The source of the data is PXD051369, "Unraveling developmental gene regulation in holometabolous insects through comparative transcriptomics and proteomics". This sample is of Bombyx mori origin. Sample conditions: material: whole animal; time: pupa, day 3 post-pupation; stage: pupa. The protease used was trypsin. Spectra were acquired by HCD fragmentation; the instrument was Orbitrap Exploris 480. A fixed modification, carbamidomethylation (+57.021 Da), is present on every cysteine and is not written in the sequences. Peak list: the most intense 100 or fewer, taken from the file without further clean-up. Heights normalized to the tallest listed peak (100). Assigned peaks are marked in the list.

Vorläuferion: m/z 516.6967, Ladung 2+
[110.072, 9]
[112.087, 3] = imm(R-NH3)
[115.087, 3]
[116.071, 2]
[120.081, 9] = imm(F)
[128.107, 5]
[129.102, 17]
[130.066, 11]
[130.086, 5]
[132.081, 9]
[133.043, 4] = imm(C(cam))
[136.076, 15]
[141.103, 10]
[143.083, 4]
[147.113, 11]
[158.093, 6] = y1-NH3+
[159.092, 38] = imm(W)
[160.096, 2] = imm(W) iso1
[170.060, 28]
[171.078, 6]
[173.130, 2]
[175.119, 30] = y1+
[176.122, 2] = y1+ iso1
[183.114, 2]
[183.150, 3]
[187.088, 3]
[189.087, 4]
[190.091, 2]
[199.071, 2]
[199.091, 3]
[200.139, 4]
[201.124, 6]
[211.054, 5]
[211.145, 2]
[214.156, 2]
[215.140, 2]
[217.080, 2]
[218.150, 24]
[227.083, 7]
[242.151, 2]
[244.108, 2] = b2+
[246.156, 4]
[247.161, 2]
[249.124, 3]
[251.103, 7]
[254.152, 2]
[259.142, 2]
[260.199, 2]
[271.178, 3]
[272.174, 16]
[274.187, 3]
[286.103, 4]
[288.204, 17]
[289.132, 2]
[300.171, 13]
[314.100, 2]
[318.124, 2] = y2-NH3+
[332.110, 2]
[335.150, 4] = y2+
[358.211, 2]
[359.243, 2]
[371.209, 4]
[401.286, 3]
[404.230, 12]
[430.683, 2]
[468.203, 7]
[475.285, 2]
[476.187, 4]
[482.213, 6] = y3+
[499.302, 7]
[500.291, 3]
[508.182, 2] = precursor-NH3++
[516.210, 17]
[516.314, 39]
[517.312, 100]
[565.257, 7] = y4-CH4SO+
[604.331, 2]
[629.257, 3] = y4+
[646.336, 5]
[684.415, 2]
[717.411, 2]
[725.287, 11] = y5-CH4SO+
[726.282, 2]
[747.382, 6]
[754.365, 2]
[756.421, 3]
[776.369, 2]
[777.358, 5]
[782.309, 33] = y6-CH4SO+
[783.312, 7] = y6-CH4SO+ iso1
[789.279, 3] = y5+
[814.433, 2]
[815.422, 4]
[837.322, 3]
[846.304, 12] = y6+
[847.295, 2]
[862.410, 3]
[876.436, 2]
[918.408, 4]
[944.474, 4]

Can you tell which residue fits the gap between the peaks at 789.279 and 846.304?
That is a gap of 57.025, so it matches glycine (G) (residue mass 57.021).

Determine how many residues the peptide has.
7 amino acid residues.

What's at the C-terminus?
That is arginine (R).

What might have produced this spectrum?
WGCM[Oxidation]FCR (prob. 99%)

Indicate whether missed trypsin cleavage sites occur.
Count: 0.

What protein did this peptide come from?
Prostamide/prostaglandin F synthase (A0A8R2HLT8), residues 41 to 47.

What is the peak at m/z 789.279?
The peak at m/z 789.279 is assigned to y5+, which represents the last 5 residues (CMFCR), charge 1+.

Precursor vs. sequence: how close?
Taking 516.6961 as the calculated m/z, the error equals +1.2 ppm.